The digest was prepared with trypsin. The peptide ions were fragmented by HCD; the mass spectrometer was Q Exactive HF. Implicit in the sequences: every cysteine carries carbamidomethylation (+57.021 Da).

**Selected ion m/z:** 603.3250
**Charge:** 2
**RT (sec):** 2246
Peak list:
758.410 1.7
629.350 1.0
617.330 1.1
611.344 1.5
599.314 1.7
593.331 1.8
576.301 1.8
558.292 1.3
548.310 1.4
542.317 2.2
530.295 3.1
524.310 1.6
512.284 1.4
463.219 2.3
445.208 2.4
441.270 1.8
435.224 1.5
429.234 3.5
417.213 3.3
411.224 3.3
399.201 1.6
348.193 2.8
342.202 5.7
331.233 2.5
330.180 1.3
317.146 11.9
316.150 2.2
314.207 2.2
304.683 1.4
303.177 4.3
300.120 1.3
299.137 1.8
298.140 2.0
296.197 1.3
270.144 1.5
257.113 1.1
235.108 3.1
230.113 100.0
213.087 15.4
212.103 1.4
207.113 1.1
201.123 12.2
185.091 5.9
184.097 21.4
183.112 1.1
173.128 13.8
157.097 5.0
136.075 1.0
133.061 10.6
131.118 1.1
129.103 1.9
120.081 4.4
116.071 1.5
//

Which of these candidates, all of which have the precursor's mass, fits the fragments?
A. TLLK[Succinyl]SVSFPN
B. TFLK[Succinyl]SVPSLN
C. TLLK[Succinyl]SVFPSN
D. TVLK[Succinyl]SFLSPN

Choice D (TVLK[Succinyl]SFLSPN). Matched b and y fragment ions: 2 for A, 1 for B, 2 for C and 7 for D.

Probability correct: 90%
Annotation:
m/z 120.081: imm(F)
m/z 133.061: y1+
m/z 157.097: internal-SP-CO
m/z 173.128: a2+
m/z 183.112: b2-H2O+
m/z 185.091: internal-SP
m/z 201.123: b2+
m/z 207.113: internal-SF-CO
m/z 212.103: y2-H2O+
m/z 213.087: y2-NH3+
m/z 230.113: y2+
m/z 235.108: internal-SF
m/z 296.197: b3-H2O+
m/z 298.140: internal-K[Succinyl]S-H2O
m/z 299.137: y3-H2O+
m/z 300.120: y3-NH3+
m/z 314.207: b3+
m/z 316.150: internal-K[Succinyl]S
m/z 317.146: y3+
m/z 330.180: internal-SFL-H2O
m/z 342.202: internal-LK[Succinyl]
m/z 348.193: internal-SFL
m/z 411.224: internal-LK[Succinyl]S-H2O
m/z 429.234: internal-LK[Succinyl]S
m/z 435.224: internal-SFLS
m/z 441.270: internal-VLK[Succinyl]
m/z 445.208: internal-K[Succinyl]SF-H2O
m/z 463.219: internal-K[Succinyl]SF
m/z 524.310: b4-H2O+
m/z 542.317: b4+
m/z 576.301: internal-LK[Succinyl]SF
m/z 611.344: b5-H2O+
m/z 629.350: b5+
m/z 758.410: b6-H2O+